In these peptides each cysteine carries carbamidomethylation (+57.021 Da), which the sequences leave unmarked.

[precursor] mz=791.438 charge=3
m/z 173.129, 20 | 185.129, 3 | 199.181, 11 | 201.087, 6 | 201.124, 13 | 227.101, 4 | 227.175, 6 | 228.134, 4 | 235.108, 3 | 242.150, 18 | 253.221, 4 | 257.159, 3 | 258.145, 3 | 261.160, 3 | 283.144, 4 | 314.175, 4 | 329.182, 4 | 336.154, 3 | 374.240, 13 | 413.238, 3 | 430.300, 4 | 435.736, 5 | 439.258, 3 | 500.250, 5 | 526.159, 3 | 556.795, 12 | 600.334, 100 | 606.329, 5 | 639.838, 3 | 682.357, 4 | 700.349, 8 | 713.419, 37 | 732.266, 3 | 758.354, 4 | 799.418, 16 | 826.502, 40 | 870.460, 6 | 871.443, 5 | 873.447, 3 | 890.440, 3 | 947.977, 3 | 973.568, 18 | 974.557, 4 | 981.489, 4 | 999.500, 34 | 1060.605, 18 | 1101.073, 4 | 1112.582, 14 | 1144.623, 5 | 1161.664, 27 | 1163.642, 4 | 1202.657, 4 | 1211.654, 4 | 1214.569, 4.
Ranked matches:
- LQSEEIVAELVTSFLLPEVQK - 99%
Mods: none
Calculated mass: 2371.2886 Da
Cleavages seen: 14 of 20
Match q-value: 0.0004
Precursor neutral mass: 2371.292 Da
Assigned peaks: 374.240 -> y(3); 600.334 -> y(5); 713.419 -> y(6); 826.502 -> y(7); 973.568 -> y(8); 1060.605 -> y(9); 242.150 -> b(2); 329.182 -> b(3); 700.349 -> b(6); 799.418 -> b(7); 870.460 -> b(8); 999.500 -> b(9); 1112.582 -> b(10); 1211.654 -> b(11); 257.159 -> y(2)-H2O; 258.145 -> y(2)-NH3; 1144.623 -> y(10)-NH3; 981.489 -> b(9)-H2O; 173.129 -> VT-CO internal; 199.181 -> LL-CO internal; 201.087 -> AE internal; 201.124 -> VT internal; 227.101 -> PE internal; 227.175 -> LL internal; 228.134 -> VQ internal; 235.108 -> SF internal; 261.160 -> FL internal; 336.154 -> TSF internal; 413.238 -> EIVA internal; 439.258 -> LPEV internal

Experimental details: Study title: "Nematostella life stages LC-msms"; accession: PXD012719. Taxonomy: Nematostella vectensis. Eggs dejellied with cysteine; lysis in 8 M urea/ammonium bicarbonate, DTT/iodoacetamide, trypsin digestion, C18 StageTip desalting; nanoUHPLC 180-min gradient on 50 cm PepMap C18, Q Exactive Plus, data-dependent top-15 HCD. The enzyme used for digestion was trypsin. Processing: isotope clusters collapsed and converted to charge 1; other peaks left as measured.